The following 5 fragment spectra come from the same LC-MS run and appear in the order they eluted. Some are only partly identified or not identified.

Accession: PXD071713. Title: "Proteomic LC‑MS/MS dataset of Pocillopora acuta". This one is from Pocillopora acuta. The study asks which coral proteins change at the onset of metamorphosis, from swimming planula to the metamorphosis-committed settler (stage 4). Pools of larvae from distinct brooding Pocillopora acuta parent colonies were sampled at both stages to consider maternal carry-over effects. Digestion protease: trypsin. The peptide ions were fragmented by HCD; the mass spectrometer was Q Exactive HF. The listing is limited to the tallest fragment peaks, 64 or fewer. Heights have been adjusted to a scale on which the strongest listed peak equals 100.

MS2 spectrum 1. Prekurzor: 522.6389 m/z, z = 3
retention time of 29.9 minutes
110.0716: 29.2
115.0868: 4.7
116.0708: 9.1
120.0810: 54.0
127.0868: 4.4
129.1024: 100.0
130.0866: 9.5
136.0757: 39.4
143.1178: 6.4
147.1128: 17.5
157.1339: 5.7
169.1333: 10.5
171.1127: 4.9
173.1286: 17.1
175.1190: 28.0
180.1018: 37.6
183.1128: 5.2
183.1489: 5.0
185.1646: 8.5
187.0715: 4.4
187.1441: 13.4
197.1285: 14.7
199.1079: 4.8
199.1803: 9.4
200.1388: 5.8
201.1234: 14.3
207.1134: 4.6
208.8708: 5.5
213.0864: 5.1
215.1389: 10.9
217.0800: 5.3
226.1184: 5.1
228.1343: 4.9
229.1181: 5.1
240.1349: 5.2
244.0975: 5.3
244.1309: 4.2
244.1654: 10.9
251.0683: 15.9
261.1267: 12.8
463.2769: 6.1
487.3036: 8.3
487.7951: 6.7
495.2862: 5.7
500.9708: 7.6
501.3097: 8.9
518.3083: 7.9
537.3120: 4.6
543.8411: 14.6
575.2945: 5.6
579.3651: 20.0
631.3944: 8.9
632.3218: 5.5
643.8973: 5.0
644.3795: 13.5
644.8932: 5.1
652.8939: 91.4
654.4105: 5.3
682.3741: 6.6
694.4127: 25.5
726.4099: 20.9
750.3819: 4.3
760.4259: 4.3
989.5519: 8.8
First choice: IM[Oxidation]FALTSIKGVGRR selected as M+1 90%
PTMs: oxidation on M2
Chemical formula: C69H121N21O18S
Stretches of unproven order: L5-R13
Peak annotations:
110.0716: 29.2 = unassigned
115.0868: 4.7 = unassigned
116.0708: 9.1 = unassigned
120.0810: 54.0 = immonium F
127.0868: 4.4 = unassigned
129.1024: 100.0 = unassigned
130.0866: 9.5 = unassigned
136.0757: 39.4 = unassigned
143.1178: 6.4 = unassigned
147.1128: 17.5 = unassigned
157.1339: 5.7 = unassigned
169.1333: 10.5 = unassigned
171.1127: 4.9 = unassigned
173.1286: 17.1 = unassigned
175.1190: 28.0 = y1
180.1018: 37.6 = unassigned
183.1128: 5.2 = unassigned
183.1489: 5.0 = unassigned
185.1646: 8.5 = unassigned
187.0715: 4.4 = unassigned
187.1441: 13.4 = unassigned
197.1285: 14.7 = b2-CH4SO
199.1079: 4.8 = unassigned
199.1803: 9.4 = unassigned
200.1388: 5.8 = unassigned
201.1234: 14.3 = unassigned
207.1134: 4.6 = unassigned
208.8708: 5.5 = unassigned
213.0864: 5.1 = unassigned
215.1389: 10.9 = unassigned
217.0800: 5.3 = unassigned
226.1184: 5.1 = unassigned
228.1343: 4.9 = unassigned
229.1181: 5.1 = unassigned
240.1349: 5.2 = unassigned
244.0975: 5.3 = unassigned
244.1309: 4.2 = unassigned
244.1654: 10.9 = unassigned
251.0683: 15.9 = unassigned
261.1267: 12.8 = b2
463.2769: 6.1 = unassigned
487.3036: 8.3 = unassigned
487.7951: 6.7 = unassigned
495.2862: 5.7 = unassigned
500.9708: 7.6 = prec-CH4SO+++
501.3097: 8.9 = prec-CH4SO+++ 13C
518.3083: 7.9 = unassigned
537.3120: 4.6 = unassigned
543.8411: 14.6 = y10++
575.2945: 5.6 = unassigned
579.3651: 20.0 = y11++
631.3944: 8.9 = unassigned
632.3218: 5.5 = unassigned
643.8973: 5.0 = unassigned
644.3795: 13.5 = y12-NH3++
644.8932: 5.1 = unassigned
652.8939: 91.4 = y12++
654.4105: 5.3 = unassigned
682.3741: 6.6 = unassigned
694.4127: 25.5 = y13-CH4SO++
726.4099: 20.9 = y13++
750.3819: 4.3 = unassigned
760.4259: 4.3 = unassigned
989.5519: 8.8 = unassigned

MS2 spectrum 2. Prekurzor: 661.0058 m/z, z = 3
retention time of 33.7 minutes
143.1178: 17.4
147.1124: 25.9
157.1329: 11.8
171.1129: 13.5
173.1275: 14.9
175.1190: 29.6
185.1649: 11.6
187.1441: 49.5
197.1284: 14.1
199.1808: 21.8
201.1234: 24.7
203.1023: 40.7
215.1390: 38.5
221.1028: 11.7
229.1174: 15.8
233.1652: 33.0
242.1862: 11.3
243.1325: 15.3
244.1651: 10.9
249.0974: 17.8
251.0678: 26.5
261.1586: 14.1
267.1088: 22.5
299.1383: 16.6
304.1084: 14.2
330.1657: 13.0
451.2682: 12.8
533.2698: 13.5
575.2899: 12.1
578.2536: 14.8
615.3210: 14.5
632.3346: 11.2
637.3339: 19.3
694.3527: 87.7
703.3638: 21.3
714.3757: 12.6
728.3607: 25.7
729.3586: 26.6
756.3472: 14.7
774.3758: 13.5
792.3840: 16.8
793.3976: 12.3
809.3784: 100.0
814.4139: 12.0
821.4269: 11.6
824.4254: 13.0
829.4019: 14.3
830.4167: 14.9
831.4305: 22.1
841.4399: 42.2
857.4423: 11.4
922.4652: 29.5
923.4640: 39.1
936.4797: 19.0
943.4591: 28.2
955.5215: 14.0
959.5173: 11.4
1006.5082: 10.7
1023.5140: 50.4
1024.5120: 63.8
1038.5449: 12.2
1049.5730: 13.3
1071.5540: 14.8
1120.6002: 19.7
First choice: EHTLDITVKNDVSFFSK selected as M+1 90%
PTMs: none
Chemical formula: C89H138N22O29
Stretches of unproven order: E1-H2, T3-V8, S13-S16
Peak annotations:
143.1178: 17.4 = unassigned
147.1124: 25.9 = y1
157.1329: 11.8 = unassigned
171.1129: 13.5 = unassigned
173.1275: 14.9 = unassigned
175.1190: 29.6 = unassigned
185.1649: 11.6 = unassigned
187.1441: 49.5 = unassigned
197.1284: 14.1 = unassigned
199.1808: 21.8 = unassigned
201.1234: 24.7 = unassigned
203.1023: 40.7 = unassigned
215.1390: 38.5 = unassigned
221.1028: 11.7 = unassigned
229.1174: 15.8 = unassigned
233.1652: 33.0 = unassigned
242.1862: 11.3 = unassigned
243.1325: 15.3 = unassigned
244.1651: 10.9 = unassigned
249.0974: 17.8 = b2-H2O
251.0678: 26.5 = unassigned
261.1586: 14.1 = unassigned
267.1088: 22.5 = b2
299.1383: 16.6 = unassigned
304.1084: 14.2 = unassigned
330.1657: 13.0 = unassigned
451.2682: 12.8 = unassigned
533.2698: 13.5 = unassigned
575.2899: 12.1 = unassigned
578.2536: 14.8 = b5-H2O
615.3210: 14.5 = y5
632.3346: 11.2 = unassigned
637.3339: 19.3 = unassigned
694.3527: 87.7 = unassigned
703.3638: 21.3 = unassigned
714.3757: 12.6 = y6
728.3607: 25.7 = unassigned
729.3586: 26.6 = unassigned
756.3472: 14.7 = unassigned
774.3758: 13.5 = unassigned
792.3840: 16.8 = b7-H2O
793.3976: 12.3 = unassigned
809.3784: 100.0 = unassigned
814.4139: 12.0 = unassigned
821.4269: 11.6 = unassigned
824.4254: 13.0 = unassigned
829.4019: 14.3 = y7
830.4167: 14.9 = unassigned
831.4305: 22.1 = unassigned
841.4399: 42.2 = unassigned
857.4423: 11.4 = y15++
922.4652: 29.5 = unassigned
923.4640: 39.1 = unassigned
936.4797: 19.0 = unassigned
943.4591: 28.2 = y8
955.5215: 14.0 = unassigned
959.5173: 11.4 = unassigned
1006.5082: 10.7 = unassigned
1023.5140: 50.4 = unassigned
1024.5120: 63.8 = unassigned
1038.5449: 12.2 = unassigned
1049.5730: 13.3 = unassigned
1071.5540: 14.8 = y9
1120.6002: 19.7 = unassigned

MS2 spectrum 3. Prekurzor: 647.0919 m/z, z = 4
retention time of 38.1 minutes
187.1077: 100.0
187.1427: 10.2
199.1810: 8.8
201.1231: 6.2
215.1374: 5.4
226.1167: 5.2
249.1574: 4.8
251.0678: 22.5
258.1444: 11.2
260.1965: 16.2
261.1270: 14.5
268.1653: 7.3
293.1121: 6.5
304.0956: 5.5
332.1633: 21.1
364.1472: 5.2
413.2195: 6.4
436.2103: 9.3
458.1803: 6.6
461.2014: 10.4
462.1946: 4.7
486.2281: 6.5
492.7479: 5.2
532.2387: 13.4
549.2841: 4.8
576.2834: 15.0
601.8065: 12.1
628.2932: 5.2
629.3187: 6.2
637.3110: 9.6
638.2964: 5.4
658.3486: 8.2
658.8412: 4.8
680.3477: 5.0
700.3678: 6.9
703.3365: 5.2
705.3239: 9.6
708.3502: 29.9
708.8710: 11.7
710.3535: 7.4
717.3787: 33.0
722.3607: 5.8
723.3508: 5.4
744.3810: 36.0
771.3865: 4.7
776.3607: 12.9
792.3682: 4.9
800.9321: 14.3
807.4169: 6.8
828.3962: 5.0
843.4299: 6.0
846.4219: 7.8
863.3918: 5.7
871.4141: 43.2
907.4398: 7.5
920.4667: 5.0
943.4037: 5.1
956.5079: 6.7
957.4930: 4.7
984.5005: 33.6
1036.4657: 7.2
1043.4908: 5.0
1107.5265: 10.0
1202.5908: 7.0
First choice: M[Oxidation]RYVAAYLLATLGGNKEPSASDIK selected as M+1 90%
PTMs: oxidation on M1
Chemical formula: C114H186N30O36S
Source protein: Large ribosomal subunit protein P2 (pdam_00016913, A0A3M6UKY9)
Stretches of unproven order: M1-A5, G13-K16, P18-D22, I23-K24
Peak annotations:
187.1077: 100.0 = unassigned
187.1427: 10.2 = internal-TL-CO
199.1810: 8.8 = unassigned
201.1231: 6.2 = unassigned
215.1374: 5.4 = internal-TL
226.1167: 5.2 = unassigned
249.1574: 4.8 = unassigned
251.0678: 22.5 = unassigned
258.1444: 11.2 = y5-H2O++
260.1965: 16.2 = y2
261.1270: 14.5 = unassigned
268.1653: 7.3 = unassigned
293.1121: 6.5 = unassigned
304.0956: 5.5 = unassigned
332.1633: 21.1 = unassigned
364.1472: 5.2 = unassigned
413.2195: 6.4 = unassigned
436.2103: 9.3 = b7++
458.1803: 6.6 = unassigned
461.2014: 10.4 = unassigned
462.1946: 4.7 = unassigned
486.2281: 6.5 = unassigned
492.7479: 5.2 = b8++
532.2387: 13.4 = unassigned
549.2841: 4.8 = unassigned
576.2834: 15.0 = unassigned
601.8065: 12.1 = y12++
628.2932: 5.2 = unassigned
629.3187: 6.2 = unassigned
637.3110: 9.6 = b5
638.2964: 5.4 = unassigned
658.3486: 8.2 = y13++
658.8412: 4.8 = unassigned
680.3477: 5.0 = unassigned
700.3678: 6.9 = y14-NH3++
703.3365: 5.2 = unassigned
705.3239: 9.6 = unassigned
708.3502: 29.9 = b6
708.8710: 11.7 = y14++
710.3535: 7.4 = unassigned
717.3787: 33.0 = y7
722.3607: 5.8 = unassigned
723.3508: 5.4 = unassigned
744.3810: 36.0 = y15++
771.3865: 4.7 = unassigned
776.3607: 12.9 = unassigned
792.3682: 4.9 = unassigned
800.9321: 14.3 = y16++
807.4169: 6.8 = b7-CH4SO
828.3962: 5.0 = unassigned
843.4299: 6.0 = unassigned
846.4219: 7.8 = y8
863.3918: 5.7 = unassigned
871.4141: 43.2 = b7
907.4398: 7.5 = unassigned
920.4667: 5.0 = unassigned
943.4037: 5.1 = unassigned
956.5079: 6.7 = y9-H2O
957.4930: 4.7 = y9-NH3
984.5005: 33.6 = b8
1036.4657: 7.2 = unassigned
1043.4908: 5.0 = unassigned
1107.5265: 10.0 = unassigned
1202.5908: 7.0 = y12

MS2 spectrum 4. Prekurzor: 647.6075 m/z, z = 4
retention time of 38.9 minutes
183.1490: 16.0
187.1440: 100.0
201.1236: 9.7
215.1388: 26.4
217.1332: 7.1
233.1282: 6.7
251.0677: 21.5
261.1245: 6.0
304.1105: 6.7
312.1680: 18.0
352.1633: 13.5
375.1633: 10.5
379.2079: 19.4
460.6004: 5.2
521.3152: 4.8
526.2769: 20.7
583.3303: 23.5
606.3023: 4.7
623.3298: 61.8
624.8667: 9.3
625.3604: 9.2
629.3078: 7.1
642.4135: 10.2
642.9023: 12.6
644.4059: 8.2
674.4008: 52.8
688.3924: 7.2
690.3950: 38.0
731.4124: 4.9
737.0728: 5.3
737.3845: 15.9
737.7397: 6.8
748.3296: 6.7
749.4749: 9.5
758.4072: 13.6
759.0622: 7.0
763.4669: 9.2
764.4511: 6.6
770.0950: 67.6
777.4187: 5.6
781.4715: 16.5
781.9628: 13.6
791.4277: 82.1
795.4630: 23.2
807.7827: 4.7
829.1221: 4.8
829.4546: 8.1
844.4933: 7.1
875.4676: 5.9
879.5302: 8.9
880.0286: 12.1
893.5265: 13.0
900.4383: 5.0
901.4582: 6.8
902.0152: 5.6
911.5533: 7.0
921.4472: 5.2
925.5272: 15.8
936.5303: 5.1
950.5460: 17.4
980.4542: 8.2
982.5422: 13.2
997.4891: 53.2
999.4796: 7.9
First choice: TIVTTRIPRPPM[Oxidation]PIPYNPFFGR selected as M+1 70%; or TIVTTRIP[Oxidation]RPPMPIPYNPFFGR selected as M+1 10%; or TIVTTRIPRP[Oxidation]PMPIPYNPFFGR selected as M+1 10%; or TIVTTRIPRPP[Oxidation]MPIPYNPFFGR selected as M+1 10%
Peak annotations under the best match:
183.1490: 16.0 = unassigned
187.1440: 100.0 = a2
201.1236: 9.7 = internal-VT
215.1388: 26.4 = b2
217.1332: 7.1 = unassigned
233.1282: 6.7 = internal-PY-CO
251.0677: 21.5 = unassigned
261.1245: 6.0 = internal-PY
304.1105: 6.7 = unassigned
312.1680: 18.0 = y5++
352.1633: 13.5 = internal-FFG
375.1633: 10.5 = internal-PYN
379.2079: 19.4 = y3
460.6004: 5.2 = b12+++
521.3152: 4.8 = unassigned
526.2769: 20.7 = y4
583.3303: 23.5 = unassigned
606.3023: 4.7 = y5-NH3
623.3298: 61.8 = y5
624.8667: 9.3 = unassigned
625.3604: 9.2 = unassigned
629.3078: 7.1 = unassigned
642.4135: 10.2 = unassigned
642.9023: 12.6 = unassigned
644.4059: 8.2 = unassigned
674.4008: 52.8 = unassigned
688.3924: 7.2 = unassigned
690.3950: 38.0 = b12++
731.4124: 4.9 = unassigned
737.0728: 5.3 = unassigned
737.3845: 15.9 = unassigned
737.7397: 6.8 = unassigned
748.3296: 6.7 = unassigned
749.4749: 9.5 = unassigned
758.4072: 13.6 = y19+++
759.0622: 7.0 = unassigned
763.4669: 9.2 = unassigned
764.4511: 6.6 = unassigned
770.0950: 67.6 = unassigned
777.4187: 5.6 = unassigned
781.4715: 16.5 = unassigned
781.9628: 13.6 = unassigned
791.4277: 82.1 = y20+++
795.4630: 23.2 = b14++
807.7827: 4.7 = unassigned
829.1221: 4.8 = y21+++
829.4546: 8.1 = y21+++ 13C
844.4933: 7.1 = unassigned
875.4676: 5.9 = unassigned
879.5302: 8.9 = unassigned
880.0286: 12.1 = unassigned
893.5265: 13.0 = unassigned
900.4383: 5.0 = y7
901.4582: 6.8 = y15++
902.0152: 5.6 = unassigned
911.5533: 7.0 = unassigned
921.4472: 5.2 = unassigned
925.5272: 15.8 = b16++
936.5303: 5.1 = unassigned
950.5460: 17.4 = unassigned
980.4542: 8.2 = y8-NH3
982.5422: 13.2 = b17++
997.4891: 53.2 = y8
999.4796: 7.9 = unassigned

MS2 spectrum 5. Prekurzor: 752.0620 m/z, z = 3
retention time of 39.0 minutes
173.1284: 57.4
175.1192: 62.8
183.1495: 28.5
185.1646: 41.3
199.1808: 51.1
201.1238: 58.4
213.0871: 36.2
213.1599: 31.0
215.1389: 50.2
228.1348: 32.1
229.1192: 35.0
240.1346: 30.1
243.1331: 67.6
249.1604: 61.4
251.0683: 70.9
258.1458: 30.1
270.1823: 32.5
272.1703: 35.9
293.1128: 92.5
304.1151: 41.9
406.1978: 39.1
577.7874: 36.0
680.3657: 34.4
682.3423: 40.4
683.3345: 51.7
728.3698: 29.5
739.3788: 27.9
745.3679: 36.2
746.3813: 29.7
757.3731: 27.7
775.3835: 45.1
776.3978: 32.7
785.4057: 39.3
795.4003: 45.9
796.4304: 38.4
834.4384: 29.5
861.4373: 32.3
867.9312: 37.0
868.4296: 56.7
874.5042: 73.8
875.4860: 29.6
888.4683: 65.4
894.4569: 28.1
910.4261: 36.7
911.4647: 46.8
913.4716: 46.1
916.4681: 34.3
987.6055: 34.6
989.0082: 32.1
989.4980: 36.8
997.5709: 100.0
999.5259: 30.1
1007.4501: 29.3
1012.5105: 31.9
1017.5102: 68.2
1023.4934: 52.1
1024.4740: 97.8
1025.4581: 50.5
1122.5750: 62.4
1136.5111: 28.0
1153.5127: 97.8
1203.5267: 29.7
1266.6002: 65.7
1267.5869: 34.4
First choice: YLKQVIEILENDDDYVKR selected as M+1 95%
PTMs: none
Chemical formula: C101H161N25O33
Stretches of unproven order: Y1-L2, K3-E7, D14-K17
Peak annotations:
173.1284: 57.4 = unassigned
175.1192: 62.8 = y1
183.1495: 28.5 = unassigned
185.1646: 41.3 = unassigned
199.1808: 51.1 = unassigned
201.1238: 58.4 = unassigned
213.0871: 36.2 = unassigned
213.1599: 31.0 = unassigned
215.1389: 50.2 = unassigned
228.1348: 32.1 = unassigned
229.1192: 35.0 = unassigned
240.1346: 30.1 = unassigned
243.1331: 67.6 = unassigned
249.1604: 61.4 = a2
251.0683: 70.9 = unassigned
258.1458: 30.1 = unassigned
270.1823: 32.5 = unassigned
272.1703: 35.9 = unassigned
293.1128: 92.5 = unassigned
304.1151: 41.9 = unassigned
406.1978: 39.1 = unassigned
577.7874: 36.0 = unassigned
680.3657: 34.4 = y5
682.3423: 40.4 = unassigned
683.3345: 51.7 = unassigned
728.3698: 29.5 = unassigned
739.3788: 27.9 = unassigned
745.3679: 36.2 = unassigned
746.3813: 29.7 = unassigned
757.3731: 27.7 = unassigned
775.3835: 45.1 = unassigned
776.3978: 32.7 = unassigned
785.4057: 39.3 = unassigned
795.4003: 45.9 = y6
796.4304: 38.4 = unassigned
834.4384: 29.5 = unassigned
861.4373: 32.3 = unassigned
867.9312: 37.0 = unassigned
868.4296: 56.7 = unassigned
874.5042: 73.8 = b7
875.4860: 29.6 = unassigned
888.4683: 65.4 = unassigned
894.4569: 28.1 = unassigned
910.4261: 36.7 = y7
911.4647: 46.8 = unassigned
913.4716: 46.1 = unassigned
916.4681: 34.3 = y15-NH3++
987.6055: 34.6 = unassigned
989.0082: 32.1 = y16++
989.4980: 36.8 = unassigned
997.5709: 100.0 = unassigned
999.5259: 30.1 = unassigned
1007.4501: 29.3 = y8-NH3
1012.5105: 31.9 = unassigned
1017.5102: 68.2 = unassigned
1023.4934: 52.1 = unassigned
1024.4740: 97.8 = y8
1025.4581: 50.5 = unassigned
1122.5750: 62.4 = unassigned
1136.5111: 28.0 = unassigned
1153.5127: 97.8 = y9
1203.5267: 29.7 = unassigned
1266.6002: 65.7 = y10
1267.5869: 34.4 = unassigned